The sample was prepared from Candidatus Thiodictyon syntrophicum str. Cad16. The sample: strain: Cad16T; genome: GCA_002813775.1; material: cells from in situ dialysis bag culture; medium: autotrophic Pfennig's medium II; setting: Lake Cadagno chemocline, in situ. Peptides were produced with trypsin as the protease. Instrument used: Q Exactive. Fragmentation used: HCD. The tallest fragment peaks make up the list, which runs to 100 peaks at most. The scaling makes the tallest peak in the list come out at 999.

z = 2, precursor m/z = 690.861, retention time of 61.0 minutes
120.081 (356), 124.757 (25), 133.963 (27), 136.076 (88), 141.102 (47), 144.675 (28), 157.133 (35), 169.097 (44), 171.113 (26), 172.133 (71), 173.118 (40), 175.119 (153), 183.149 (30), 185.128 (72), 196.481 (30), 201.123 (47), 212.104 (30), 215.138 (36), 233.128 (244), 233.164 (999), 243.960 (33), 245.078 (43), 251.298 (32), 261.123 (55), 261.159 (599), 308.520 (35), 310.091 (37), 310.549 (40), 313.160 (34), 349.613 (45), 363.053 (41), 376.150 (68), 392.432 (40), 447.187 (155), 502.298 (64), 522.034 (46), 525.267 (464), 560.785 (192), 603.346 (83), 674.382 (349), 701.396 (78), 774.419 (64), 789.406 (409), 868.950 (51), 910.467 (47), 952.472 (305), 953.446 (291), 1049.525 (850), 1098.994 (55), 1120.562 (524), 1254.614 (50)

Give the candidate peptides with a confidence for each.
FIAPYDATVVER
Match confidence: almost certain

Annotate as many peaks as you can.
120.08 Imm-F
136.08 Imm-Y
141.10 int AP-CO
157.13 int IA-CO
169.10 int AP
175.12 y1
185.13 int IA
201.12 int TV
233.13 int PY-CO
233.16 a2
261.12 int PY
261.16 b2
376.15 int PYD
447.19 int APYD
502.30 y4
525.27 y9++
560.79 y10++
603.35 y5
674.38 y6
789.41 y7
952.47 y8
1049.53 y9
1120.56 y10